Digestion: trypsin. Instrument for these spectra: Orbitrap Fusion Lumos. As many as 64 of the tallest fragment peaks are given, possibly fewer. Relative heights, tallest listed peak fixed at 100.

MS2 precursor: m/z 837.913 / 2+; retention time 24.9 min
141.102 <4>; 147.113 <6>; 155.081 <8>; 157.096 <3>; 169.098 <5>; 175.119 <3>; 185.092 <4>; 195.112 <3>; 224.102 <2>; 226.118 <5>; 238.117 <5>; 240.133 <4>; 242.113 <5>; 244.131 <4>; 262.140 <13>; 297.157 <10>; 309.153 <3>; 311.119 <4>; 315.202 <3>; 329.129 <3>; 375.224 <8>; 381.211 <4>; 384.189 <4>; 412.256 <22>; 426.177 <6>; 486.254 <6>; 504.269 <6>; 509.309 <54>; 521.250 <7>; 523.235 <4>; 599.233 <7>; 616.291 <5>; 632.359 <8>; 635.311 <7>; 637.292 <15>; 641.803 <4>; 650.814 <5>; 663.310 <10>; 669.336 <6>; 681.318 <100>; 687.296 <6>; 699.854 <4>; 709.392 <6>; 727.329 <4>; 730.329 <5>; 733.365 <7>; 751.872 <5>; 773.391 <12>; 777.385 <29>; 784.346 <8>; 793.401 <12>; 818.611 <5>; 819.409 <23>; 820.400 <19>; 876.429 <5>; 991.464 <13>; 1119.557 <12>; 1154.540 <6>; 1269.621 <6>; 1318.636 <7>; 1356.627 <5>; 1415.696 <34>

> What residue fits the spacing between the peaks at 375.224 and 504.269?
Observed 129.045, residue mass 129.043, matched to glutamate (E).

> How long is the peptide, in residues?
Its length is 15 residues.

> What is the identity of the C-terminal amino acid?
It is lysine (K).

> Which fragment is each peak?
y1 at 147.11, b2-H2O at 155.08, b3-H2O at 242.11, y2-H2O at 244.13, y2 at 262.14, PAQ internal at 297.16, y3 at 375.22, SPAQ internal at 384.19, y4-H2O at 486.25, y4 at 504.27, y5 at 632.36, b12-H2O^2 at 641.80, b12^2 at 650.81, y12-NH3^2 at 699.85, y13^2 at 751.87, y14-H2O^2 at 793.40, y7 at 876.43, y8 at 991.46, y9 at 1119.56, b11-NH3 at 1154.54, y11 at 1318.64, y12 at 1415.70

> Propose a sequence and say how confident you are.
ATSPAQKDEDKELDK (99%)